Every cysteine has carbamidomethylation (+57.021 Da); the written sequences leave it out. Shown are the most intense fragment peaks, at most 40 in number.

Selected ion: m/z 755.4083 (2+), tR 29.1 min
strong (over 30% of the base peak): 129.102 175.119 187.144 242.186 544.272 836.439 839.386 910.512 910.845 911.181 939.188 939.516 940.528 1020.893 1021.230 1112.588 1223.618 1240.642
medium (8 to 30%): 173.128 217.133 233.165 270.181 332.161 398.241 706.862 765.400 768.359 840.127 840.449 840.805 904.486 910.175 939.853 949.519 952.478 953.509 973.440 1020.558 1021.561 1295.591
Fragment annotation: no assignments
Proposed peptides: no peptide assigned
Measured neutral mass: 1508.802 Da

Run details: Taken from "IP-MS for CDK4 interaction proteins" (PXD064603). Sample: Homo sapiens. The protease here was trypsin. MS instrument: Orbitrap Fusion Lumos | fragmentation: HCD.